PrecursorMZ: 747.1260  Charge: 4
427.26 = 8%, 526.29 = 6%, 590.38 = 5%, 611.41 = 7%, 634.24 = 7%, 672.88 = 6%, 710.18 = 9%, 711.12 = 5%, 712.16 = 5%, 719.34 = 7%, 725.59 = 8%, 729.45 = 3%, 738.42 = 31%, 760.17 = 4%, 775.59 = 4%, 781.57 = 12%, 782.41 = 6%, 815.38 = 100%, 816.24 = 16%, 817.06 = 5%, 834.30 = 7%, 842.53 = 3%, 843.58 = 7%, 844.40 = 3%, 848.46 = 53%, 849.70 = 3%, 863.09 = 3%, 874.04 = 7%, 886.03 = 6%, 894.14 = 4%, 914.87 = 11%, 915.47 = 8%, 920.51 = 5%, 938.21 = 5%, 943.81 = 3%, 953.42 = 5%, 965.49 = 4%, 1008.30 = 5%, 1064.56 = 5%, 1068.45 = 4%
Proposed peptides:
1. QDSLVTDVIDITHVLDKQMDESVQTR: secure
Share of listed intensity explained: 57%; Bonds covered: 10 of 25; Order not fixed by the main ion series: Q1-D2, S3-L4, D7-V8, I9-I11, H13-Q18, D20-E21, S22-R26
Matched peaks:
590.38,y5+
834.30,y7+
965.49,y8+
843.58,y14++
894.14,y15++
1064.56,y18++
781.57,y20+++
815.38,y21+++
848.46,y22+++
914.87,y24+++
427.26,b4-NH3+
526.29,b5-NH3+
710.18,y18+++ or b13-H2O++

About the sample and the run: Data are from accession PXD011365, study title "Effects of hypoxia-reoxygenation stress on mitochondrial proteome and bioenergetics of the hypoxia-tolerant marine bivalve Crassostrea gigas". Sample from Magallana gigas. Experimental condition: material: gill mitochondria; extract: phosphoprotein-enriched mitochondrial proteins. Proteolytic enzyme: trypsin. Fragment tolerance: 0.5 m/z.